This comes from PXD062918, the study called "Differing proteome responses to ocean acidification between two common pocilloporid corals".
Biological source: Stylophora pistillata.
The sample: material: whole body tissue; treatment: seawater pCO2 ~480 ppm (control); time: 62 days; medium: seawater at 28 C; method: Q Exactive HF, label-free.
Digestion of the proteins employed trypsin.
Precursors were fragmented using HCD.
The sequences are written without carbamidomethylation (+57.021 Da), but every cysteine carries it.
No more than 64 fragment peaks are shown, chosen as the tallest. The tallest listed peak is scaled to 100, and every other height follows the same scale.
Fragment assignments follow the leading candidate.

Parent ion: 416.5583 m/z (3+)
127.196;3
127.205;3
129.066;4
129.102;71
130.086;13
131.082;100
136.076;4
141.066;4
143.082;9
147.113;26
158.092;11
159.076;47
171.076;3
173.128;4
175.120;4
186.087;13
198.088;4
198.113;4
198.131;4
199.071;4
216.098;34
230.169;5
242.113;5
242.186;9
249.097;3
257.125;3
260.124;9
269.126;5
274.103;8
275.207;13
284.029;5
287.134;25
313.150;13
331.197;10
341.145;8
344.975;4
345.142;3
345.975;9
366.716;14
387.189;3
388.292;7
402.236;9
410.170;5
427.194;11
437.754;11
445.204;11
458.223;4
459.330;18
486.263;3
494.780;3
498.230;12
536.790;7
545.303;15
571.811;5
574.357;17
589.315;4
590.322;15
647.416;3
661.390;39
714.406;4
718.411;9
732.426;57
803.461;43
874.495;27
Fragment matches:
a2: 131.082
y1-18: 129.102
y7: 732.426
b2: 159.076
y8: 803.461
y6: 661.390
int TN: 216.098
y9: 874.495
y1: 147.113
int ATN: 287.134
y4: 459.330
y5: 574.357
y11^2+: 545.303
y7^2+: 366.716
int NA: 186.087
y2: 275.207
y1-17: 130.086
b6-18: 498.230
b5-18: 427.194
b5: 445.204
y9^2+: 437.754
int NA-28: 158.092
y6^2+: 331.197
y8^2+: 402.236
int LK: 242.186
int AA: 143.082
b3: 260.124
int ASD: 274.103
y11-17^2+: 536.790
y3: 388.292
y4^2+: 230.169
int ATN-18: 269.126
y12-18^2+: 571.811
b3-18: 242.113
b2-18: 141.066
int TN-18: 198.088
y10^2+: 494.780
int NAA: 257.125
y10-17^2+: 486.263
int SDAL: 387.189
int AASD: 345.142
First choice: SATNAAASDALKK
Est. probability: 0.99
Runners-up: -
Formula: C51H90N16O20
Precursor error: +1.1 ppm
Intensity explained: 86%
Bonds covered: 11 of 12
Source protein: Talin-1 (TLN1, A0A2B4RDD9)
Measured neutral mass: 1246.653 Da
Order not fixed by the main ion series: S1-A2